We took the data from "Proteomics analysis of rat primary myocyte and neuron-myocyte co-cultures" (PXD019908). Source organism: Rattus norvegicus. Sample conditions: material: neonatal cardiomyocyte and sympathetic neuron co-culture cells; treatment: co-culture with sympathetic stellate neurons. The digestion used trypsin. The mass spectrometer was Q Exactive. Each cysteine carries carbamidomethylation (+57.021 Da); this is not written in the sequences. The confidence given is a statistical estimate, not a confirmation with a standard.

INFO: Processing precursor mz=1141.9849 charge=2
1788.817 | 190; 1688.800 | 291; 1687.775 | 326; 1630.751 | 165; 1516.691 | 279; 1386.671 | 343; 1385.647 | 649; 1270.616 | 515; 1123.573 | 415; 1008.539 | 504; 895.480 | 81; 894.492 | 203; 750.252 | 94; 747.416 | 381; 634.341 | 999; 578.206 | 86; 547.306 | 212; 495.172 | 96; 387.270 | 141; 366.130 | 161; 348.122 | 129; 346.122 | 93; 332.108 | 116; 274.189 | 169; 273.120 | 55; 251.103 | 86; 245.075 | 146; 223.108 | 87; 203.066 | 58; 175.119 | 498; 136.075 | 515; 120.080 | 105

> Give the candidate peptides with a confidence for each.
YSDETGNMDFDNFISCLVR
Confidence: 0.99
Close rivals: -

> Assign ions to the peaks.
y1+ 175.119 | y2+ 274.189 | y3+ 387.270 | y4+ 547.306 | y5+ 634.341 | y6+ 747.416 | y7+ 894.492 | y8+ 1008.539 | y9+ 1123.573 | y10+ 1270.616 | y11+ 1385.647 | y12+ 1516.691 | y13+ 1630.751 | y14+ 1687.775 | y15+ 1788.817 | b2+ 251.103 | b3+ 366.130 | b4+ 495.172 | b3-H2O+ 348.122 | b5-H2O+ 578.206 | b7-NH3+ 750.252 | a2+ 223.108 | SD internal 203.066 | DE internal 245.075 | TGN internal 273.120 | SDE internal 332.108 | immonium F 120.080 | immonium Y 136.075

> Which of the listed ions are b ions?
b2, b3 and b4.

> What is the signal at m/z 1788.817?
The signal at m/z 1788.817 corresponds to y15+, namely the last 15 residues (TGNMDFDNFISCLVR), charge 1+.

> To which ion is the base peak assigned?
m/z 634.341 represents y5+, namely the last 5 residues (SCLVR), charge 1+.